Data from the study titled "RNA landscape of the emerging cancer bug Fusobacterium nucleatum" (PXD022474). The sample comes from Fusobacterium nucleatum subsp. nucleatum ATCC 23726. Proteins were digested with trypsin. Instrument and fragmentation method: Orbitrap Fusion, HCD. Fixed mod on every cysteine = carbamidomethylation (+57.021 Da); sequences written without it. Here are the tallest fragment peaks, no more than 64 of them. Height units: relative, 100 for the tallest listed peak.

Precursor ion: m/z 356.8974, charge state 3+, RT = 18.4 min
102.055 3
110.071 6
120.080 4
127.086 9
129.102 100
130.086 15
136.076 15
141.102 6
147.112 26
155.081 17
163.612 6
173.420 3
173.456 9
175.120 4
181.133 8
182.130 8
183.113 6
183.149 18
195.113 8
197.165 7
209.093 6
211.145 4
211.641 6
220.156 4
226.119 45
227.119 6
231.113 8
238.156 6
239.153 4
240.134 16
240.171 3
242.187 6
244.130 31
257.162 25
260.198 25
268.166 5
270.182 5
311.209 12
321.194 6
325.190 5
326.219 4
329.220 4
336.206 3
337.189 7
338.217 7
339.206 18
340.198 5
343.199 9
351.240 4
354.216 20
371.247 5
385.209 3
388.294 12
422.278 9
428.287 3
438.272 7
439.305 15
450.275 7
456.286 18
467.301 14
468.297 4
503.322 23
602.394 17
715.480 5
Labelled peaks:
- y1 +K, 147.112
- y2 +I, 260.198
- y3 +K, 388.294
- y4 +D, 503.322
- y5 +V, 602.394
- y6 +I, 715.480
- b3 +KAG, 257.162
- b4 +P, 354.216
- b5 +I, 467.301
- y1-H2O, 129.102
- y1-NH3, 130.086
- y2-H2O, 242.187
- b2-H2O, 182.130
- b2-NH3, 183.113
- b3-H2O, 239.153
- b3-NH3, 240.134
- b3-H2O^2, 120.080
- b4-H2O, 336.206
- b4-NH3, 337.189
- b5-NH3, 450.275
- a4, 326.219
- a5, 439.305
- internal AGP, 226.119
- internal GPI, 268.166
- internal AGPI, 339.206
- internal VDK, 343.199
- internal IVDK, 456.286
Peptide call: KAGPIVDKIK (0.99)
Chemical formula: C49H89N13O13; Precursor error: +0.1 ppm; Cleavages seen: 7 of 9; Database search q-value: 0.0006; Order taken from the database: K1-G3